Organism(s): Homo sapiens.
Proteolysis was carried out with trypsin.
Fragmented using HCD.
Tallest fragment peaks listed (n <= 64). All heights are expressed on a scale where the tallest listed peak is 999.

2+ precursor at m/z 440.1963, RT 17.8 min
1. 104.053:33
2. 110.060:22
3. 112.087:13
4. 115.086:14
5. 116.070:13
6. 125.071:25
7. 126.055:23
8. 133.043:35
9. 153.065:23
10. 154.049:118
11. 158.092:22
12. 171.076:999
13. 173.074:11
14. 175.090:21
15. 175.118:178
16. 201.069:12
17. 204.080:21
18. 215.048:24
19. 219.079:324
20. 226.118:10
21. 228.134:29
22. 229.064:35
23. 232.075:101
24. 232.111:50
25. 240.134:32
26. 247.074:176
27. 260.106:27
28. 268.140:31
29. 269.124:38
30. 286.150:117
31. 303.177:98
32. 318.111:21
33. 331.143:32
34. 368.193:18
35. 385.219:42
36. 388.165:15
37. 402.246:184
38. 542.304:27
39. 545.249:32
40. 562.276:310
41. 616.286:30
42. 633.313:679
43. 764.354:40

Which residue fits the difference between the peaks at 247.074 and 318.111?
For a gap of 71.037, the match is alanine (A), with residue mass 71.037.

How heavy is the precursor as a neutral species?
878.378 Da = 2 × (m/z − 1.00728).

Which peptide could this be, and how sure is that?
N[+0.9840]MAC[+57.0215]VQR - 0.99

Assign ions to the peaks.
- immonium M, 104.05
- immonium R-NH3, 112.09
- immonium C(cam), 133.04
- y1-NH3, 158.09
- y1, 175.12
- internal-AC[+57.0215]-CO, 204.08
- a2, 219.08
- internal-VQ, 228.13
- b2-H2O, 229.06
- internal-AC[+57.0215], 232.08
- internal-C[+57.0215]V-CO, 232.11
- b2, 247.07
- internal-C[+57.0215]V, 260.11
- y2-NH3, 286.15
- y2, 303.18
- b3, 318.11
- internal-AC[+57.0215]V, 331.14
- y3-NH3, 385.22
- internal-C[+57.0215]VQ, 388.17
- y3, 402.25
- y4-NH3, 545.25
- y4, 562.28
- y5-NH3, 616.29
- y5, 633.31
- y6, 764.35

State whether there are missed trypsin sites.
No site was missed.

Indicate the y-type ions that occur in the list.
y1, y2, y3, y4, y5 and y6.